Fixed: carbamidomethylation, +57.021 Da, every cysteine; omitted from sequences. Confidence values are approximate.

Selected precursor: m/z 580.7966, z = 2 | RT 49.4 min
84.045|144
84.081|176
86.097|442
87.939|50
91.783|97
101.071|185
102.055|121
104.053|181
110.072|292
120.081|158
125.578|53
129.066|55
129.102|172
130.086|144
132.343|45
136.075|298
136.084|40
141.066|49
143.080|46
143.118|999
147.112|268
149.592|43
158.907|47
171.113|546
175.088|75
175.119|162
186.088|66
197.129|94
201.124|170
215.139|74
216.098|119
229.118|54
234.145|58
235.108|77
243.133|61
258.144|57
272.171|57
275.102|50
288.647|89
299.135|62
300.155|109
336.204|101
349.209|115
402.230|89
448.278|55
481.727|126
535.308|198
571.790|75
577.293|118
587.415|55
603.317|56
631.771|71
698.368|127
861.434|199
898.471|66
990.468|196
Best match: AVEYYSVTTK (99%)
Modified residues: none
Cleavages seen: 7 of 9
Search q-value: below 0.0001
Protein's organism: Mus musculus
Order taken from the database: A1-V2
Ion assignments:
84.045 immonium E-H2O
84.081 immonium K-NH3
102.055 immonium E
129.102 y1-H2O
130.086 y1-NH3
136.075 immonium Y
143.118 a2
147.112 y1
171.113 b2
201.124 internal VT
229.118 internal VE
300.155 b3
349.209 y3
448.278 y4
535.308 y5
571.790 prec-H2O^2
698.368 y6
861.434 y7
990.468 y8

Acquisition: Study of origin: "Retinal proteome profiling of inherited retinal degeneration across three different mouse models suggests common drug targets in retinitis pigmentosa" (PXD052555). The sample comes from Mus musculus. Experimental condition: material: retina; genotype: Pde6b rd10 homozygous; health: retinitis pigmentosa model; time: postnatal day 38; setting: dark rearing to postnatal day 28, then cyclic light rearing for 9 days; sex: male. Protease used: trypsin. How were the spectra acquired? On Q Exactive, using HCD.